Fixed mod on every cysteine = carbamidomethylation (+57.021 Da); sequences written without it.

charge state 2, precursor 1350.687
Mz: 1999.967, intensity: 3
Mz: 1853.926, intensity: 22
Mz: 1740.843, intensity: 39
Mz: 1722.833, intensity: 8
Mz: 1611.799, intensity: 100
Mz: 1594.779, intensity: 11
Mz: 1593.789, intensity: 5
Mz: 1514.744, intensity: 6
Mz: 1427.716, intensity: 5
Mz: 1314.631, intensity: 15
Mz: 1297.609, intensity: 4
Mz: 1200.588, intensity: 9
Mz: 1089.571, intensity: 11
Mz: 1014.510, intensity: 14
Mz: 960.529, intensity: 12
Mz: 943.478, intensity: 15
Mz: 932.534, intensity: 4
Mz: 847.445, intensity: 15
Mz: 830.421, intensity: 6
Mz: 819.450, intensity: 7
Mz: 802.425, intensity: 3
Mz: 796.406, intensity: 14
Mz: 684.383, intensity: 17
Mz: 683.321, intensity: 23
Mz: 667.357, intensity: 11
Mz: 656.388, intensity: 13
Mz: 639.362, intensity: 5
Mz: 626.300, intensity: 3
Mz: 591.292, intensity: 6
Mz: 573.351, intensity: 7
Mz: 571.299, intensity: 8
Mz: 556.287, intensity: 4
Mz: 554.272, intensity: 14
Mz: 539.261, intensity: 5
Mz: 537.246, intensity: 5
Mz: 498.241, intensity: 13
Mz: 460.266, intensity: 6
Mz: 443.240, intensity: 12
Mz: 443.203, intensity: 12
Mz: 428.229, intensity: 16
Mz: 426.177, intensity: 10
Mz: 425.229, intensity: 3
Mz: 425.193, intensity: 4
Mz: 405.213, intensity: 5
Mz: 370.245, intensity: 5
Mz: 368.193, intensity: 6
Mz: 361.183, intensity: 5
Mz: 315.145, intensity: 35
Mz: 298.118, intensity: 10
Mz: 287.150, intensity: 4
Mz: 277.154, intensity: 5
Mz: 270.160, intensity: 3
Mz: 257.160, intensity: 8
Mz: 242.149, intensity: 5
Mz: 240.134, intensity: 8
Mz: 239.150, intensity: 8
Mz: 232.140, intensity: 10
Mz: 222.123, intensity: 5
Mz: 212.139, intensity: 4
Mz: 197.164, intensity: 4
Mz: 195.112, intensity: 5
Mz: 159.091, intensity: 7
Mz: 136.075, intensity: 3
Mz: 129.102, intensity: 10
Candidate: KQWQIYIEPSINWAFLGQHEGR
Confidence in the match: 99%
Monoisotopic mass: 2699.3609 Da | Measured neutral mass: 2699.359 Da
Matched peaks: Y immonium = 136.075; W immonium = 159.091; y2 = 232.140; b2-H2O = 239.150; b2-NH3 = 240.134; int(QI) = 242.149; b2 = 257.160; int(IY) = 277.154; int(QW-CO) = 287.150; int(QW) = 315.145; y3 = 361.183; int(QIY) = 405.213; b3-H2O = 425.229; int(WQI) = 428.229; int(QWQ) = 443.203; b3 = 443.240; y4 = 498.241; b4-NH3 = 554.272; int(QWQI) = 556.287; b4 = 571.299; int(WQIY) = 591.292; y5 = 626.300; a5 = 656.388; b5-NH3 = 667.357; y6 = 683.321; b5 = 684.383; y7 = 796.406; a6 = 819.450; b6-NH3 = 830.421; b6 = 847.445; a7 = 932.534; y8 = 943.478; b7 = 960.529; y9 = 1014.510; b8 = 1089.571; y10 = 1200.588; y11-NH3 = 1297.609; y11 = 1314.631; y12 = 1427.716; y13 = 1514.744; y14-H2O = 1593.789; y14-NH3 = 1594.779; y14 = 1611.799; y15-H2O = 1722.833; y15 = 1740.843; y16 = 1853.926; y17-NH3 = 1999.967

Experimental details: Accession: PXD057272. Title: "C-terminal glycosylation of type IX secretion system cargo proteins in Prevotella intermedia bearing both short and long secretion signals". The sample comes from Prevotella intermedia ATCC 25611 = DSM 20706. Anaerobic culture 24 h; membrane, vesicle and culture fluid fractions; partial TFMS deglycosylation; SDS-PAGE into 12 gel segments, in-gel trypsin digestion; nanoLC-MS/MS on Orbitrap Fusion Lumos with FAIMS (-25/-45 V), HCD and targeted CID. Cleavage enzyme: trypsin. Instrument: Orbitrap Fusion Lumos.